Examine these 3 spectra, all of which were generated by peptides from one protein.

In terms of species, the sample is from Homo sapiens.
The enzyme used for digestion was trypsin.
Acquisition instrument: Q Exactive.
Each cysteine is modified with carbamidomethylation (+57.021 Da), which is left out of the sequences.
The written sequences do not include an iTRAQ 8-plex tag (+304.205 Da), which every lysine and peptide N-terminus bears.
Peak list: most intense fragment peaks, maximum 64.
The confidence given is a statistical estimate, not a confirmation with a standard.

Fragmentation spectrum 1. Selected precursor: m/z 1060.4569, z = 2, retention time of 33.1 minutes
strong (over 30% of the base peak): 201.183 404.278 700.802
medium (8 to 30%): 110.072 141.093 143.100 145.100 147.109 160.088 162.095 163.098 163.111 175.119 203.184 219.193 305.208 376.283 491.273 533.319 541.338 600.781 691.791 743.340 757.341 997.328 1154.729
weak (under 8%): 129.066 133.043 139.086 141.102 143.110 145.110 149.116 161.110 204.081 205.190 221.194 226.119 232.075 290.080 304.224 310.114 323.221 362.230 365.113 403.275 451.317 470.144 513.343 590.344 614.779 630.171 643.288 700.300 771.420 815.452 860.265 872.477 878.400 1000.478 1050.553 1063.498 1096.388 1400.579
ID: VHTECCHGDLLECAD
Confidence in the match: 0.99
Ions assigned:
- 365.113: y3
- 404.278: b1
- 541.338: b2
- 771.420: b4
- 614.779: b7^2
- 643.288: b8^2
- 1400.579: b9
- 700.802: b9^2
- 757.341: b10^2
- 878.400: b12^2
- 691.791: b9-18^2
- 376.283: a1
- 513.343: a2
- 310.114: internal-HGD
- 470.144: internal-CHGD
- 110.072: Imm-H
- 133.043: Imm-C(cam)
- 305.208: cleaved tag

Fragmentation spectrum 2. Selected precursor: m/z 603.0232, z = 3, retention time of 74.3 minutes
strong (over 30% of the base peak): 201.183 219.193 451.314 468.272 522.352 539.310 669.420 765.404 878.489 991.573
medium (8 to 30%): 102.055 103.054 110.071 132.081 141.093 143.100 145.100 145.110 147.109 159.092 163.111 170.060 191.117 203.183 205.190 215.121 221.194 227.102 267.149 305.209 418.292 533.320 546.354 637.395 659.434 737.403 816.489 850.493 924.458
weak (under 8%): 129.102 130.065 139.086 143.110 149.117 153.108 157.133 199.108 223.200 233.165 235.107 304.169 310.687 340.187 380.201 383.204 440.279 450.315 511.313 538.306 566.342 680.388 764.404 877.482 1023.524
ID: YAPELLFFAK
Confidence in the match: 0.99
Ions assigned:
- 451.314: y1
- 522.352: y2
- 669.420: y3
- 816.489: y4
- 468.272: b1
- 539.310: b2
- 765.404: b4
- 878.489: b5
- 991.573: b6
- 440.279: a1
- 511.313: a2
- 850.493: a5
- 199.108: internal-PE-28
- 227.102: internal-PE
- 340.187: internal-PEL
- 102.055: Imm-E
- 305.209: cleaved tag

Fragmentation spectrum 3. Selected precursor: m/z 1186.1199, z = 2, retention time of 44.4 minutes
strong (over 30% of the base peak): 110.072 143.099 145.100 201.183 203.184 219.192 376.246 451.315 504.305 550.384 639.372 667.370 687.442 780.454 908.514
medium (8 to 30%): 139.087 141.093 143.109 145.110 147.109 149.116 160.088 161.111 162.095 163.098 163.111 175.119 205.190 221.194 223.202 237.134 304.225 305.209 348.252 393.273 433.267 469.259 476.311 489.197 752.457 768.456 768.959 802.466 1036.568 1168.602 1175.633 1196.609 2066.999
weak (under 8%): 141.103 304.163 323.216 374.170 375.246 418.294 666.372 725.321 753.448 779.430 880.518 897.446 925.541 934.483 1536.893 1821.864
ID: AQYLQQCPFEDHVK
Confidence in the match: 0.99
Ions assigned:
- 451.315: y1
- 550.384: y2
- 687.442: y3
- 802.466: y4
- 1175.633: y7
- 376.246: b1
- 504.305: b2
- 667.370: b3
- 780.454: b4
- 908.514: b5
- 1036.568: b6
- 1196.609: b7
- 1821.864: b12
- 348.252: a1
- 476.311: a2
- 639.372: a3
- 752.457: a4
- 880.518: a5
- 1168.602: a7
- 237.134: internal-HV
- 374.170: internal-PFE
- 489.197: internal-PFED
- 725.321: internal-PFEDHV
- 110.072: Imm-H
- 305.209: cleaved tag

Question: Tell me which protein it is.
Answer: Albumin (ALB, P02768).

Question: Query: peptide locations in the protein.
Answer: AQYLQQCPFEDHVK (52-65), YAPELLFFAK (174-183), VHTECCHGDLLECAD (265-279).

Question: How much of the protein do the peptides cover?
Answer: 39 of its 609 residues (6%).